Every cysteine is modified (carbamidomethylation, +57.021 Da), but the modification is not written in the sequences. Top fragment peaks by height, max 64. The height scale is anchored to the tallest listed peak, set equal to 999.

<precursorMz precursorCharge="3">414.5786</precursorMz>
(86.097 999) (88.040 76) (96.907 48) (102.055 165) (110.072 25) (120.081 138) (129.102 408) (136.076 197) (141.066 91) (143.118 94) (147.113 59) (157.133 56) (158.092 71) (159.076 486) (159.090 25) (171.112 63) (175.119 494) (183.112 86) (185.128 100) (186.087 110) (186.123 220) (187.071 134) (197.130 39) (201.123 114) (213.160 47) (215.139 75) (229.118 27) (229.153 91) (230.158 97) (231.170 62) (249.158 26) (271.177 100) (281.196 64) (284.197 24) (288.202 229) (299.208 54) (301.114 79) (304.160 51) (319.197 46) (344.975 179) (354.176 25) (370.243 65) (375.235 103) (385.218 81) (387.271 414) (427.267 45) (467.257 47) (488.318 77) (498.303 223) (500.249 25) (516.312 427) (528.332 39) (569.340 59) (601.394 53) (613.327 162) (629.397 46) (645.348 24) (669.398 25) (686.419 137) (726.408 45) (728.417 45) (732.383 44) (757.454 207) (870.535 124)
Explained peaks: 175.119 [y1], 288.202 [y2], 387.271 [y3], 516.312 [y4], 629.397 [y5], 686.419 [y6], 757.454 [y7], 870.535 [y8], 528.332 [y10^2], 187.071 [b2], 613.327 [b7], 726.408 [b8], 158.092 [y1-NH3], 271.177 [y2-NH3], 370.243 [y3-NH3], 498.303 [y4-H2O], 669.398 [y6-NH3], 354.176 [b4-H2O], 467.257 [b5-H2O], 88.040 [a1], 159.076 [a2], 143.118 [int(GL-CO)], 157.133 [int(IA-CO)], 171.112 [int(GL)], 185.128 [int(IA)], 186.123 [int(GK)], 201.123 [int(EV-CO)], 213.160 [int(VL)], 229.118 [int(EV)], 299.208 [int(GKI)], 86.097 [Imm-L/I], 102.055 [Imm-E]
Match: DAGKIAGLEVLR
Match probability: 75%
Could also be: DAGKIAGIEVLR, probability 25%

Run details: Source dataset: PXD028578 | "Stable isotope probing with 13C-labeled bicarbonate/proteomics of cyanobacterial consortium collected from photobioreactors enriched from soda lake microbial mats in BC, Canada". The specimen is from Phormidium sp. OSCR. The sample: material: cell pellet; treatment: 13C-bicarbonate (2% 13C); setting: stirred photobioreactor, 16:8 h light:dark. Protease used: trypsin. Precursors were fragmented using HCD; instrument: Q Exactive.